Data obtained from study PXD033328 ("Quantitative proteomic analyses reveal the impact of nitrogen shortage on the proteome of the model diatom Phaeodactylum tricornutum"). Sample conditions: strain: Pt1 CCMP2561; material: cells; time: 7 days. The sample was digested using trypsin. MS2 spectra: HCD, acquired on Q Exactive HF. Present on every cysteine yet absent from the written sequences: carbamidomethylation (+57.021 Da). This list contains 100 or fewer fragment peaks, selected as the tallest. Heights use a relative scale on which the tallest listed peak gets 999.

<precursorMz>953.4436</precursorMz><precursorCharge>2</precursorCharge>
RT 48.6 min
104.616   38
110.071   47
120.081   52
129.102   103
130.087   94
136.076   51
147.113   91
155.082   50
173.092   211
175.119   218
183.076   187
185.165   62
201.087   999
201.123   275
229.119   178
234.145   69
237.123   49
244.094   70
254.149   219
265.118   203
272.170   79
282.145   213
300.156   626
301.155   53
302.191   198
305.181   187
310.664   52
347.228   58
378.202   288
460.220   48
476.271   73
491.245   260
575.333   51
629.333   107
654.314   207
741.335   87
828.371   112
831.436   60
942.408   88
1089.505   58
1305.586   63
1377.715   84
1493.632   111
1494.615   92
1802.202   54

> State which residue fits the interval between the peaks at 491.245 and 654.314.
Measured gap 163.069 versus residue mass 163.063: a match to tyrosine (Y).

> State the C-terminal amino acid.
Residue: lysine (K).

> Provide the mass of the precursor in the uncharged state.
Subtract 1.00728 from the m/z and multiply the result by 2: 1904.873 Da.

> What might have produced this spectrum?
  EAVLSTDTFNSSYGEASK [99%]

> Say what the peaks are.
201.087 -> b2+, 300.156 -> b3+, 201.123 -> LS internal, 491.245 -> y5+, 282.145 -> b3-H2O+, 173.092 -> a2+, 654.314 -> y6+, 305.181 -> y3+, 183.076 -> b2-H2O+, 828.371 -> y8+, 1493.632 -> y14+, 129.102 -> y1-H2O+, 130.087 -> y1-NH3+, 147.113 -> y1+, 942.408 -> y9+, 741.335 -> y7+, 234.145 -> y2+, 120.081 -> Imm-F, 136.076 -> Imm-Y

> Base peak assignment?
Ion: b2+. m/z: 201.087. Corresponds to the first 2 residues (EA), charge 1+.

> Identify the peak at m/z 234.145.
You are looking at y2+ at m/z 234.145, which corresponds to the last 2 residues (SK), charge 1+.